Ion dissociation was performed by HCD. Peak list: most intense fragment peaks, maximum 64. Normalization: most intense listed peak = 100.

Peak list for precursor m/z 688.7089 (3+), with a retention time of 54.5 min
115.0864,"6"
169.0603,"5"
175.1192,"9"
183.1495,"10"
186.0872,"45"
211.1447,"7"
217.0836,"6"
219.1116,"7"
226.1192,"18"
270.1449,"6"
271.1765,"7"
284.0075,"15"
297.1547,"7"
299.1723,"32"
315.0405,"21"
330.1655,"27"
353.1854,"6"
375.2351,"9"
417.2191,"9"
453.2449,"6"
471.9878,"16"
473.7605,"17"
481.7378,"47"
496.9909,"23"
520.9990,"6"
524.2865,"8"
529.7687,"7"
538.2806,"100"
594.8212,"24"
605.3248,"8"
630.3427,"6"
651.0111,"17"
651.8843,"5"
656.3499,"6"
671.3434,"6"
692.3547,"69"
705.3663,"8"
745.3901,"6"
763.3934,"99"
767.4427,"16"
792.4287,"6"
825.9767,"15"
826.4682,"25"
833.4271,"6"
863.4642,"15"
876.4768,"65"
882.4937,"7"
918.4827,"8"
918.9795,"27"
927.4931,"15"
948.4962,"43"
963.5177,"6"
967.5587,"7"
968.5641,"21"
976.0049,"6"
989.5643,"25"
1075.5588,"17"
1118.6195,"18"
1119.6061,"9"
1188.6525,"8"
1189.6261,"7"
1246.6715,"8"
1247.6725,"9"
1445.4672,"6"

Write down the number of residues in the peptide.
19 residues in total.

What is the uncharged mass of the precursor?
With 1.00728 as the proton mass, (m/z − 1.00728) × 3 = 2063.105 Da.

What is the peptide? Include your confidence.
LPQAASHLQELLASTESIR
Reliability: 99%

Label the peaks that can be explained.
ion	m/z
y1	175.12
a2	183.15
b2	211.14
int(ES)	217.08
int(PQ)	226.12
y2-NH3	271.18
int(PQA)	297.15
int(ESI)	330.17
b7^2	353.19
y3	375.24
b9^2	473.76
b10-NH3^2	529.77
b10^2	538.28
b11^2	594.82
y5	605.32
y18^3	651.01
y6	692.35
b7	705.37
y7-H2O	745.39
y7	763.39
y14^2	792.43
y16^2	863.46
y8	876.48
y17-H2O^2	918.48
y17-NH3^2	918.98
y17^2	927.49
y18^2	976.00
y9	989.56
b10	1075.56
y10	1118.62
b11	1188.65
y11	1246.67
y11 M+1	1247.67